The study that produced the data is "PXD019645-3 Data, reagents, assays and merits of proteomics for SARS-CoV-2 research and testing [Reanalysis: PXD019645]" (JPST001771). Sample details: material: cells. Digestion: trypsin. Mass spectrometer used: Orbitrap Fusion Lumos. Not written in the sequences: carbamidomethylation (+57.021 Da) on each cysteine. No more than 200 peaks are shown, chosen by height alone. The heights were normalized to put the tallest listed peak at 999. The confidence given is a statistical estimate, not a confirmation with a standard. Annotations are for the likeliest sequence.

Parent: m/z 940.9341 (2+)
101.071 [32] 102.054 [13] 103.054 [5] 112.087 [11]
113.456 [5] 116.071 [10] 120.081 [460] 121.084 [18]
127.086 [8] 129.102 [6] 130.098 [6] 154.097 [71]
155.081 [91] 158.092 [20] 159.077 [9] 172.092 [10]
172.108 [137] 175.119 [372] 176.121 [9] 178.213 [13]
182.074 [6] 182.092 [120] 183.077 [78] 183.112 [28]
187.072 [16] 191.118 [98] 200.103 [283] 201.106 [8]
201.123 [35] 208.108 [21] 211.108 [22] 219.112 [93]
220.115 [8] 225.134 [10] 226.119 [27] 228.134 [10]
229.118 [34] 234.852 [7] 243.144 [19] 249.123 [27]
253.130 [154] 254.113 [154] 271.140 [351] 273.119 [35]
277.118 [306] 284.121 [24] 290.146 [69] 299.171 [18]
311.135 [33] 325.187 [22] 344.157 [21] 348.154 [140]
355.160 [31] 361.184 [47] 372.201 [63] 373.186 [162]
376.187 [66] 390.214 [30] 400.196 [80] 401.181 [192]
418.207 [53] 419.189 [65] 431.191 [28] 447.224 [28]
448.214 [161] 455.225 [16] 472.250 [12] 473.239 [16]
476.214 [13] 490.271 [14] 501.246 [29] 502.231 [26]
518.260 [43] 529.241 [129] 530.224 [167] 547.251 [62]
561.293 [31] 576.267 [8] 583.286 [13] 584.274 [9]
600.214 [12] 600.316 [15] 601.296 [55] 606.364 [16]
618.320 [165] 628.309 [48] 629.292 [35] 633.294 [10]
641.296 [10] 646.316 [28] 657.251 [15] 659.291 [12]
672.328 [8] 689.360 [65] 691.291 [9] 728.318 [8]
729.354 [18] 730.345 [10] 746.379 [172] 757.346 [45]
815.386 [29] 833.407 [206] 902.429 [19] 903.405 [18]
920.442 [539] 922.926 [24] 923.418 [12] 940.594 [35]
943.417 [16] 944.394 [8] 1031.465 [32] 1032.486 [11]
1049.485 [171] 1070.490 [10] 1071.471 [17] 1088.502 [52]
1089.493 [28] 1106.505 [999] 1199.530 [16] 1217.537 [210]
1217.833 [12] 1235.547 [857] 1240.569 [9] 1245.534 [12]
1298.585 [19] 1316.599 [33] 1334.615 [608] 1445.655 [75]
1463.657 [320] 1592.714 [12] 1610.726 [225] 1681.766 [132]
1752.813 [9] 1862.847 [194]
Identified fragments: 175.119 = y1 +R | 290.146 = y2 +D | 361.184 = y3 +A | 448.214 = y4 +S | 561.293 = y5 +L | 618.320 = y6 +G | 689.360 = y7 +A | 746.379 = y8 +G | 833.407 = y9 +S | 920.442 = y10 +S | 1049.485 = y11 +E | 1106.505 = y12 +G | 1235.547 = y13 +E | 1334.615 = y14 +V | 1463.657 = y15 +E | 1610.726 = y16 +F | 1681.766 = y17 +A | 1752.813 = y18 +A | 200.103 = b2 +QA | 271.140 = b3 +A | 418.207 = b4 +F | 547.251 = b5 +E | 646.316 = b6 +V | 158.092 = y1-NH3 | 273.119 = y2-NH3 | 344.157 = y3-NH3 | 431.191 = y4-NH3 | 601.296 = y6-NH3 | 672.328 = y7-NH3 | 729.354 = y8-NH3 | 902.429 = y10-H2O | 1031.465 = y11-H2O | 1088.502 = y12-H2O | 1217.537 = y13-H2O | 1316.599 = y14-H2O | 1445.655 = y15-H2O | 1592.714 = y16-H2O | 182.092 = b2-H2O | 183.077 = b2-NH3 | 253.130 = b3-H2O | 254.113 = b3-NH3 | 400.196 = b4-H2O | 401.181 = b4-NH3 | 529.241 = b5-H2O | 530.224 = b5-NH3 | 628.309 = b6-H2O | 629.292 = b6-NH3 | 757.346 = b7-H2O | 943.417 = b9-H2O | 944.394 = b9-NH3 | 1245.534 = b13-H2O | 101.071 = a1 | 172.108 = a2 | 243.144 = a3 | 390.214 = a4 | 159.077 = int SA | 183.112 = int LS-H2O | 187.072 = int EG | 191.118 = int AF-CO | 201.123 = int LS | 211.108 = int EV-H2O | 219.112 = int AF | 229.118 = int EV | 249.123 = int FE-CO | 277.118 = int FE | 299.171 = int GAGL | 348.154 = int AFE | 376.187 = int FEV | 419.189 = int AAFE | 447.224 = int AFEV | 102.054 = E immonium | 112.087 = R-NH3 immonium | 120.081 = F immonium | 121.084 = F immonium isotope | 176.121 = y1 isotope | 201.106 = b2 isotope | 220.115 = int AF isotope
Best hit: QAAFEVEGESSGAGLSADR
Est. probability: 99%
Mods: none
Formula: C77H121N23O32
Calculated mass: 1879.8548 Da
Precursor mass error: -0.6 ppm
Intensity explained: 87%
Bond coverage: 18 of 18
Measured neutral mass: 1879.854 Da